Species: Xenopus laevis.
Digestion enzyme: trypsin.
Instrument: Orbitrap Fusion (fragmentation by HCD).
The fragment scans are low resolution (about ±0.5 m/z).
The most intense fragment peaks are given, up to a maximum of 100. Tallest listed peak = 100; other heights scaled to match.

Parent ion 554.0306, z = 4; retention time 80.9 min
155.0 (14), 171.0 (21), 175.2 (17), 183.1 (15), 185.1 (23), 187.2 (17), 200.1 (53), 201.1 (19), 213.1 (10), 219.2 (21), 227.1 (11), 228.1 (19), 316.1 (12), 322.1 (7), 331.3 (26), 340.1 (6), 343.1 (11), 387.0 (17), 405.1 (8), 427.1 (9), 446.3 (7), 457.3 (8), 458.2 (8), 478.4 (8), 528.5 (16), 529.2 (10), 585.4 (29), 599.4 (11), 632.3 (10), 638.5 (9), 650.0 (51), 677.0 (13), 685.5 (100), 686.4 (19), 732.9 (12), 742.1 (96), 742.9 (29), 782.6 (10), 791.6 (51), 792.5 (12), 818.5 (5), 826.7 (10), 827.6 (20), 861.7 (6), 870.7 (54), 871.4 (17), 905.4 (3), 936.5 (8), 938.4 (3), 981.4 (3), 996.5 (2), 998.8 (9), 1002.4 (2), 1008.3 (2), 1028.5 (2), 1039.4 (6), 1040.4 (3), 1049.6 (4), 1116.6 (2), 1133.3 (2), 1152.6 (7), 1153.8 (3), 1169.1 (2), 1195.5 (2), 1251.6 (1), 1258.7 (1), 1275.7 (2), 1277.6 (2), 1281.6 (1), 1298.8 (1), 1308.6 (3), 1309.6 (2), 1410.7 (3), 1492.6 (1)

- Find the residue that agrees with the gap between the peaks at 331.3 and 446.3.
  Here the gap is 115.0, a match for aspartate (D) with its residue mass of 115.0.

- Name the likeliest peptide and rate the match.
  NLDMSAVLAEITHTDRDGVR
Certainty: very high

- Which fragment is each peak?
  {"y1": 175.2, "a2": 200.1, "b2": 228.1, "y3": 331.3, "b3": 343.1, "y4": 446.3, "b4-NH3 or y12^3+": 457.3, "y8^2+": 478.4, "y9^2+": 529.2, "y10^2+ or y5-NH3": 585.4, "b6": 632.3, "y11^2+": 650.0, "y12^2+": 685.5, "y13-H2O^2+": 732.9, "y13^2+": 742.1, "y14-H2O^2+": 782.6, "y14^2+": 791.6, "y7": 818.5, "y16-H2O^2+": 861.7, "y16^2+": 870.7, "y8-NH3": 938.4, "y9-NH3": 1039.4, "y9-NH3 isotope": 1040.4, "y10-NH3": 1152.6, "b12": 1258.7, "y11": 1298.8}

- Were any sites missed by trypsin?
  Yes, 1; the enzyme did not cut after R16.

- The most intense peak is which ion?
  m/z 685.5 is identified as y12^2+, representing the last 12 residues (AEITHTDRDGVR), charge 2+.

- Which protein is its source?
  Nuclear receptor-binding protein (nrbp1.L, A0A8J1KL80), residues 361 to 380; number of other genes with the same peptide: 2.